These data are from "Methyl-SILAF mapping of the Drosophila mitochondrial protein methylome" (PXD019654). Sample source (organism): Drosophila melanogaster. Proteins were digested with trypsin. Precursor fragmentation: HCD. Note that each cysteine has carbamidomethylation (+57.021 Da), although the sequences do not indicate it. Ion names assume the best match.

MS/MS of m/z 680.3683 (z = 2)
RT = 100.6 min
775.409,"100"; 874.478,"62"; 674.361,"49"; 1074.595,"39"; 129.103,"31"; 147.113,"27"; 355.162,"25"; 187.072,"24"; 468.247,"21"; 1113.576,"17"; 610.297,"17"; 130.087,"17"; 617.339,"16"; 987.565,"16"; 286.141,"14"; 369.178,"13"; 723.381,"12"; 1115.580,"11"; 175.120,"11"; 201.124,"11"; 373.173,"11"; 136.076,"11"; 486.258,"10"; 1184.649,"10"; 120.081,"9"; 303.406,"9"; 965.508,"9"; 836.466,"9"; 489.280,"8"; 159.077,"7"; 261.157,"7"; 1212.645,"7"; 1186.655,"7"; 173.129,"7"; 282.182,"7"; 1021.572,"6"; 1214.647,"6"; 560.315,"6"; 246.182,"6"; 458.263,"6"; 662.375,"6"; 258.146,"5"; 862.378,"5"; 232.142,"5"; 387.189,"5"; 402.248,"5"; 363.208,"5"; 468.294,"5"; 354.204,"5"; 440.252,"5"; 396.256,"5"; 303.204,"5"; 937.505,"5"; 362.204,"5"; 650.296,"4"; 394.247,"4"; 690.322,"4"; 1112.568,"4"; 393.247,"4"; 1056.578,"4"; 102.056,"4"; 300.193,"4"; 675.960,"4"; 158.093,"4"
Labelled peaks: y1 +R 175.120 | y2 +G 232.142 | y4 +GL 402.248 | y5 +S 489.280 | y6 +A 560.315 | y7 +G 617.339 | y8 +G 674.361 | y9 +T 775.409 | y10 +V 874.478 | y11 +L 987.565 | y12 +S 1074.595 | b2 +N(+0.98)A 187.072 | b3 +V 286.141 | b4 +S 373.173 | b5 +L 486.258 | y1-NH3 158.093 | y12-H2O 1056.578 | b4-H2O 355.162 | b5-H2O 468.247 | a2 159.077 | a3 258.146 | a5 458.263 | internal SL-CO 173.129 | internal SL 201.124 | internal VSL-H2O 282.182 | internal VSL 300.193
Matches: {"N(+0.98)AVSLVTGGASGLGR": "98%"}
Calculated mass: 1358.7154 Da | Mass error: +4.9 ppm | Share of listed intensity explained: 59% | Cleavages seen: 12 of 14 | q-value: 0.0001 | From protein: 3-hydroxyacyl-CoA dehydrogenase type-2 (scu, O18404) | Taxon: Drosophila melanogaster | Neutral mass: 1358.722 Da | Residues the ladder does not order: N1-A2, G12-L13